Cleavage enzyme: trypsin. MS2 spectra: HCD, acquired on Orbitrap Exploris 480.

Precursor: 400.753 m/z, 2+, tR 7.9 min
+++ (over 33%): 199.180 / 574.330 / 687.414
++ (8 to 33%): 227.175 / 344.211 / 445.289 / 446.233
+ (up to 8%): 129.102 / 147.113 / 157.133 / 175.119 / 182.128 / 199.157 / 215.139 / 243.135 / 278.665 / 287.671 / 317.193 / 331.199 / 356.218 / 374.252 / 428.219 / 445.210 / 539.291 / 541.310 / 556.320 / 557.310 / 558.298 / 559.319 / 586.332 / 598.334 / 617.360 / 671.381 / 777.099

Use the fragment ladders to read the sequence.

The precursor at m/z 400.753, charge 2+, has a neutral mass of 799.491 Da.

y series (read from the C-terminus; start 19.018, water plus a proton):
y1 147.113: +128.095 = K
y3 374.252: +227.139 = a gap that could be A + R, or L/I + N, or Q + V
y4 445.289: +71.037 = A
y5 574.330: +129.041 = E
y6 687.414: +113.084 = L/I
Interval from the last y ion to the full peptide (MH+): 113.08 = L/I

Take a proton (1.007) as the start and read the b series from the N-terminus:
b2 227.175: +226.168 = tentatively L/I + L/I
b3 356.218: +129.043 = E

Result: LLEA<gap 227.139>K, incomplete where a mass is shown. L is written for L/I.

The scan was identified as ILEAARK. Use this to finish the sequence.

227.139 Da is AR, whose residues add up to 227.138.
Whole peptide: calculated 799.492 Da, measured 799.491.

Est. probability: 90%
Alternatives: LLEAARK, 5%
Annotation under the best match:
147.11  y1
374.25  y3
445.29  y4
574.33  y5
287.67  y5^2
687.41  y6
344.21  y6^2
227.18  b2
356.22  b3
129.10  y1-H2O
556.32  y5-H2O
557.31  y5-NH3
278.67  y5-H2O^2
199.18  a2
215.14  internal-LE-CO
243.14  internal-LE